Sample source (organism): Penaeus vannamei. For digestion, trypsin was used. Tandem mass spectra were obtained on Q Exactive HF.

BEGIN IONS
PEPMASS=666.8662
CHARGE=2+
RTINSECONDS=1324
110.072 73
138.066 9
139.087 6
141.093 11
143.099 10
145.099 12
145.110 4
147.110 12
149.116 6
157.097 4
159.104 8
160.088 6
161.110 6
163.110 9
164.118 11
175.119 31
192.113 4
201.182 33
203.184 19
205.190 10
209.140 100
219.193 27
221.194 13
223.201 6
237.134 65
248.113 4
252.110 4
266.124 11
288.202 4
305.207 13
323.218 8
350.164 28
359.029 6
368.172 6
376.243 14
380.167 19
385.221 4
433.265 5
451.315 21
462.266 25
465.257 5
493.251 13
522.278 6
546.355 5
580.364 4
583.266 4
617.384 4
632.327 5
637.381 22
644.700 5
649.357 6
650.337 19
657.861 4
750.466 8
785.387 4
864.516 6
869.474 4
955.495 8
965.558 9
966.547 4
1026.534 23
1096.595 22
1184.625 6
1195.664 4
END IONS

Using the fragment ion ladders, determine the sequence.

In neutral form, the 2+ precursor at m/z 666.8662 has a mass of 1331.718 Da.

y ladder as read from the C-terminus, with water plus a proton (19.018) as the base:
y1 451.315: +432.297 = K(+304.21)
y2 580.364: +129.049 = E
y3 637.381: +57.017 = G
y4 750.466: +113.085 = L/I
y5 864.516: +114.050 = N
y6 965.558: +101.042 = T
y7 1096.595: +131.037 = M
y8 1195.664: +99.069 = V
How far from the last y ion to MH+? 137.06 = H

b series | from N-terminus | start H+ (1.007):
b2 237.134: +236.127 = a mass that would fit H + V
b3 368.172: +131.038 = M
b5 583.266: +215.094 = a mass that would fit N + T, or Q + S

It matches HVMTNLGEK[iTRAQ8plex], which is 1331.717 Da by calculation. The mass differences alone cannot distinguish L from I.

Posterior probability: 99%
Annotation:
- 451.32: y1 +K[iTRAQ8plex]
- 580.36: y2 +E
- 637.38: y3 +G
- 750.47: y4 +L
- 864.52: y5 +N
- 965.56: y6 +T
- 1096.60: y7 +M
- 1195.66: y8 +V
- 237.13: b2 +HV
- 368.17: b3 +M
- 583.27: b5 +TN
- 350.16: b3-H2O
- 209.14: a2
- 657.86: precursor-H2O^2
- 110.07: imm(H)